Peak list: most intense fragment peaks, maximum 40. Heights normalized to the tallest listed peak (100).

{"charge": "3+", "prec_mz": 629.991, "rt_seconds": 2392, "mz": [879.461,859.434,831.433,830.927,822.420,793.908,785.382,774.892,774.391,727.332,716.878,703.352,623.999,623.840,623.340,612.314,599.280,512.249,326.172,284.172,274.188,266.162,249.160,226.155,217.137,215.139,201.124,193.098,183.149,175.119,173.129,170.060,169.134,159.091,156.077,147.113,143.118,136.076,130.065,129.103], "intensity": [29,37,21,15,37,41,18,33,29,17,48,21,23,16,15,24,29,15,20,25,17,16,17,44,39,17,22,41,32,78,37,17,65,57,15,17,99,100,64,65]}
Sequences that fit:
* [Carbamidomethyl]-LMSFRPIKMDAQEHK (35%)
Fragment annotation: 129.103 is y1-H2O; 143.118 is a1; 147.113 is y1; 266.162 is y2-H2O; 284.172 is y2; 612.314 is y5; 623.999 is prec-H2O+++; 727.332 is y6; 785.382 is y13-NH3++; 793.908 is y13++; 859.434 is y14++

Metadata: The sample derives from Homo sapiens. The study quantifies dehydroalanine and dehydrobutyrine modifications on human lens proteins as a function of donor age and age-related nuclear cataract. Lenses from donors of different age groups, with or without cataract, were dissected into regions and fractionated by solubility before label-free proteomics. Sample conditions: material: lens fiber cells; extract: urea-insoluble fraction; lens region: cortex. The proteins were cleaved with trypsin. Instrument and fragmentation method: Q Exactive, HCD.